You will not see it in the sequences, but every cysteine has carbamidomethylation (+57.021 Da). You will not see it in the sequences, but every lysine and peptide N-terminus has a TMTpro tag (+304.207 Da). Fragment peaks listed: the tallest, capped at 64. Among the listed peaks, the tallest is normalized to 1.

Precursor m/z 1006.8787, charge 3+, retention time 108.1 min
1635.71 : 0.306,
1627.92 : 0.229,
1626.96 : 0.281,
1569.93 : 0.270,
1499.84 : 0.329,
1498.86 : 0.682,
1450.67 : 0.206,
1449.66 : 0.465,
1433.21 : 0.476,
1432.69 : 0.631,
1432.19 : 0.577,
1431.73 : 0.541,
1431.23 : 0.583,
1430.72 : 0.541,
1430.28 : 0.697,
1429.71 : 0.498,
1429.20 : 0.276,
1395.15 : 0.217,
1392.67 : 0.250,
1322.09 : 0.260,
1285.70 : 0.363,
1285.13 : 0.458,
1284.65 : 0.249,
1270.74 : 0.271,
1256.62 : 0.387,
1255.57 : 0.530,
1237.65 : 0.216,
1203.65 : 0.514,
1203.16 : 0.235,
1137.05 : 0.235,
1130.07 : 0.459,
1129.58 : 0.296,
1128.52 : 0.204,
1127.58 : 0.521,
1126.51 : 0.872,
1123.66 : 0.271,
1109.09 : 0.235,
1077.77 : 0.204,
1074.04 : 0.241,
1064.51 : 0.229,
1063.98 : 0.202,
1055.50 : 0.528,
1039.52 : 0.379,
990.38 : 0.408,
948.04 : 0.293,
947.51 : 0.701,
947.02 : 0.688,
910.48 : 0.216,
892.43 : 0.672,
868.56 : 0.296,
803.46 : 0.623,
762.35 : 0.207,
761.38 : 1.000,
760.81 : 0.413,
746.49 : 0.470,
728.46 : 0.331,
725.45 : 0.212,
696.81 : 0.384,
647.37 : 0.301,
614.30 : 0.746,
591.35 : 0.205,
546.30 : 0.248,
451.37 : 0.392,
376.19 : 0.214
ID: AVATVGPISVAIDAGHESFMFYK
Reliability: confident
Mass error: -1.3 ppm; Intensity explained: 59%; Cleavages seen: 18 of 22; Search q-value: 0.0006; Neutral mass: 3017.614 Da; Residues the ladder does not order: V2-A3, P7-V10
Labelled peaks: y3 = 761.38; y6 = 1126.51; y2 = 614.30; b17^2 = 947.51; b13 = 1498.86; y4 = 892.43; b6 = 803.46; y7 = 1255.57; y6 iso1 = 1127.58; b5 = 746.49; y9 = 1449.66; b20^2 = 1130.07; b22^2 = 1285.13; y10^2 = 760.81; b18^2 = 990.38; y1 = 451.37; y7 iso1 = 1256.62; y8^2 = 696.81; y5 = 1039.52; b13 iso1 = 1499.84; y11 = 1635.71; b4 = 647.37; b15 = 1626.96; b11 = 1270.74; b14 = 1569.93; y22^2 = 1322.09; y8 = 1392.67; b3 = 546.30; y18^2 = 1137.05; b21^2 = 1203.16; b19^2 = 1064.51; b15 iso1 = 1627.92; y13^2 = 910.48; b1 = 376.19; y9^2 = 725.45; y3 iso1 = 762.35; y9 iso1 = 1450.67

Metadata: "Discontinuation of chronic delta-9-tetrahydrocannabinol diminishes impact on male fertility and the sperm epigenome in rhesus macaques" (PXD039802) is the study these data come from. Sample species: Macaca mulatta. Recorded for this sample: run type: fraction series; material: seminal fluid; mixed conditions: pre-THC, moderate THC, heavy THC and post-discontinuation samples plus pooled reference. The protease used was trypsin. Note that the instrument was Orbitrap Fusion. Fragment m/z values are accurate only to about 0.5.